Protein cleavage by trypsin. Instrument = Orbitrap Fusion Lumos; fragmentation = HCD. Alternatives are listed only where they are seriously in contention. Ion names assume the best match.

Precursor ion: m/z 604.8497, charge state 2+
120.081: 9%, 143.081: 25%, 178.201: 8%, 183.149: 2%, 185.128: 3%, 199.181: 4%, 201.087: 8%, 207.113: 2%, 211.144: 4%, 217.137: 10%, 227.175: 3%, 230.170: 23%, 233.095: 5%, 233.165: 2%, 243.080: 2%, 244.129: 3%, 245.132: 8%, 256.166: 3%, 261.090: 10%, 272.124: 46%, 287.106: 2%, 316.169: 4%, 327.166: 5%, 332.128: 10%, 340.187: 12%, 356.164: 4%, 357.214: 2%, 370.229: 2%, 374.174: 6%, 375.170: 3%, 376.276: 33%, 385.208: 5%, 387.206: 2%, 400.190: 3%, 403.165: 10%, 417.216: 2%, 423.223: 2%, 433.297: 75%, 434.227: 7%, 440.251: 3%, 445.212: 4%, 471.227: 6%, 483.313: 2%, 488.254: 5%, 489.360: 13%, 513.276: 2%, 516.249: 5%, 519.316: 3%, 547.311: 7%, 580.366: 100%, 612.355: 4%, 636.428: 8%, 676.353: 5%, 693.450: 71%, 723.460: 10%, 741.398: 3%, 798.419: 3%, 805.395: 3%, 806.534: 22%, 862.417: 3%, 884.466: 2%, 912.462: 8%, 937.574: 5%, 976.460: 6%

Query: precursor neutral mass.
It is 1207.685 Da, since (m/z − 1.00728) × 2 gives that value.

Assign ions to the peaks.
376.276: y1; 433.297: y2; 580.366: y3; 693.450: y4; 806.534: y5; 937.574: y6; 143.081: b2; 272.124: b3; 403.165: b4; 516.249: b5; 244.129: a3; 375.170: a4; 488.254: a5; 199.181: int. LL-CO; 201.087: int. AE; 217.137: int. ML-CO; 227.175: int. LL; 233.095: int. EM-CO; 243.080: int. EM-H2O; 245.132: int. ML; 261.090: int. EM; 332.128: int. AEM; 356.164: int. EML-H2O; 374.174: int. EML; 445.212: int. AEML; 120.081: immonium F; 230.170: cleaved tag

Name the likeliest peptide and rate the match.
AAEMLLFGK[+229.1629] (prob. 99%)

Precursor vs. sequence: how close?
The m/z calculates to 604.8492, so the error is +0.9 ppm.

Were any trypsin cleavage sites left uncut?
There are none.

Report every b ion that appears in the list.
b2, b3, b4 and b5.